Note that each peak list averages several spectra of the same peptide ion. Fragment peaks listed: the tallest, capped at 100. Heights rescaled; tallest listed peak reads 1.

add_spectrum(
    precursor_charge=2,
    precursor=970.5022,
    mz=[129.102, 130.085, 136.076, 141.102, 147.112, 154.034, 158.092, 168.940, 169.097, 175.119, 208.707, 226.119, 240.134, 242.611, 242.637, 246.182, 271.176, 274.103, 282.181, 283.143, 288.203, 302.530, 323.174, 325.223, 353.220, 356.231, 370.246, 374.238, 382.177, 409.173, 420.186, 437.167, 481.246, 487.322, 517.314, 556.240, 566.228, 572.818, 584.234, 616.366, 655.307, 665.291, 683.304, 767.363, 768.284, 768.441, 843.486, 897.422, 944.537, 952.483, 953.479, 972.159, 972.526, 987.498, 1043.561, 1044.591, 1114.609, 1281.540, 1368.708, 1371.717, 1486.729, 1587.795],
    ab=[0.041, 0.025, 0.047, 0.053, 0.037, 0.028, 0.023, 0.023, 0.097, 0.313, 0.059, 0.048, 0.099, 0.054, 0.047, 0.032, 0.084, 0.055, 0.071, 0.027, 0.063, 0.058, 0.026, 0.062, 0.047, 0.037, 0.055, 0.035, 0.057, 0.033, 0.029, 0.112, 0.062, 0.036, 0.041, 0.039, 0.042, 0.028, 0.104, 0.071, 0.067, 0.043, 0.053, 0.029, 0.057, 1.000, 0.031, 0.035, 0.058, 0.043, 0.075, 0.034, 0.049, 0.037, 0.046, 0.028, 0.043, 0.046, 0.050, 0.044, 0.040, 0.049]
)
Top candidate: APALTDEQAAEQVEIQVK (prob. 99%)
Modified residues: none
Calculated monoisotopic mass: 1938.9898 Da
Bonds covered: 14 of 17
Protein's organism: Escherichia coli
Order taken from the database: A1-P2, E7-Q8, Q12-V13
Fragment assignments:
b3	240.134
b2	169.097
y5	616.366
internal PAL	282.181
a4	325.223
a2	141.102
y8	972.526
y14	1587.795
b4	353.220
y9	1043.561
y12	1371.717
y10	1114.609
y1-H2O	129.102
y13	1486.729
y1	147.112
y3-H2O	356.231
y4	487.322
y3	374.238
b9	897.422
y2	246.182
y7	843.486
y1-NH3	130.085

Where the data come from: In terms of species, the sample is from Escherichia coli. MS/MS fragmentation: HCD.